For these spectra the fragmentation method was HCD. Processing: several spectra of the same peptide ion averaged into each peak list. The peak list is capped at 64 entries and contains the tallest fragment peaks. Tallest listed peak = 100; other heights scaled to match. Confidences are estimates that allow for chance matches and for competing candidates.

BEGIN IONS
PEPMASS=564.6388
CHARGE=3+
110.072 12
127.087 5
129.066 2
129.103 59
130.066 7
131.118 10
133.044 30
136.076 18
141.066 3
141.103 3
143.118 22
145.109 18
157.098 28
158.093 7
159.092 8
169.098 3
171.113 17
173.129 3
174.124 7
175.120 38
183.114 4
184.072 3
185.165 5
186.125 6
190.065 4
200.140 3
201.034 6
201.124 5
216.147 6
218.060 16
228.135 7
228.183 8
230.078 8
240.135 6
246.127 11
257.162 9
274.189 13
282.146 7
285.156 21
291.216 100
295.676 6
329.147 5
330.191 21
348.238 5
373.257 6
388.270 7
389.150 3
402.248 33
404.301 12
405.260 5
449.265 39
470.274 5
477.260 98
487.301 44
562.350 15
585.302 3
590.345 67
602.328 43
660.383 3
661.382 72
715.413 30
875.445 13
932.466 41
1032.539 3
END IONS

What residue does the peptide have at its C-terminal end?
Arginine, R.

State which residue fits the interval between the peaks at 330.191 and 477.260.
Delta = 147.069; match: phenylalanine (F) (residue mass 147.068).

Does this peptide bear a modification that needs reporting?
Yes, record an iTRAQ 4-plex tag on the N-terminus and carbamidomethylation on C8.

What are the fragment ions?
175.120 [y1 +R]; 274.189 [y2 +V]; 373.257 [y3 +V]; 487.301 [y4 +N]; 602.328 [y5 +D]; 715.413 [y6 +L]; 875.445 [y7 +C[+57.0215]]; 932.466 [y8 +G]; 216.147 [b1 +[+144.1021]-A]; 330.191 [b2 +N]; 477.260 [b3 +F]; 590.345 [b4 +L]; 661.382 [b5 +A]; 158.093 [y1-17]; 257.162 [y2-17]; 470.274 [y4-17]; 585.302 [y5-17]; 449.265 [a3]; 562.350 [a4]; 129.103 [VG-28 internal]; 143.118 [AV-28 internal]; 157.098 [VG internal]; 171.113 [AV internal]; 190.065 [GC[+57.0215]-28 internal]; 218.060 [GC[+57.0215] internal]; 228.135 [AVG internal]; 230.078 [DN internal]; 329.147 [DNV internal]; 389.150 [C[+57.0215]LD internal]; 133.044 [immonium C(cam)]; 145.109 [whole tag]

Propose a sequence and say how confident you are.
[+144.1021]-ANFLAVGC[+57.0215]LDNVVR - 99%

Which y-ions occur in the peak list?
y1, y2, y3, y4, y5, y6, y7 and y8.

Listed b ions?
b1, b2, b3, b4 and b5.